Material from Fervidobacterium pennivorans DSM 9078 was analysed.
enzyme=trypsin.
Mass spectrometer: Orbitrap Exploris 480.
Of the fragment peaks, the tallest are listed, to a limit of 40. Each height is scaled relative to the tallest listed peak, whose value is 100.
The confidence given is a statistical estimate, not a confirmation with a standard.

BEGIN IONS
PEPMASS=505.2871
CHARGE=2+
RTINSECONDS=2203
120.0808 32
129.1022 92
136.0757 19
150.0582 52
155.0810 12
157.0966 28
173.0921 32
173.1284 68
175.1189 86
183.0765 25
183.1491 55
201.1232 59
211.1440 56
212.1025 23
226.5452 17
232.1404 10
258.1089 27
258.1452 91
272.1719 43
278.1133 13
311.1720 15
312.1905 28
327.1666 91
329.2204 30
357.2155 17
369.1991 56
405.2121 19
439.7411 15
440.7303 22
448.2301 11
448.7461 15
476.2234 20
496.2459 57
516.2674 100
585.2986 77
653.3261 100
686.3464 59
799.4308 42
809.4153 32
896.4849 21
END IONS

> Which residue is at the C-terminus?
Arginine [R].

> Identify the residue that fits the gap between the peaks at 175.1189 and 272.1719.
The residue mass of proline (P) is 97.0528, which matches the gap of 97.0530.

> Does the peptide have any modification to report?
No, none.

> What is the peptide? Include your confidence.
IPLTPSEPR
Match confidence: firm, 99%

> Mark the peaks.
- y1, 175.1189
- a2, 183.1491
- b2, 211.1440
- y2, 272.1719
- internal PLT, 312.1905
- y8-H2O^2, 439.7411
- y8^2, 448.7461
- y5, 585.2986
- y6, 686.3464
- y7, 799.4308
- y8, 896.4849

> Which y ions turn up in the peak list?
y1, y2, y5, y6, y7 and y8.

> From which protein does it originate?
PDZ domain-containing protein (Ferpe_0387, H9UAI4), residues 515 to 523.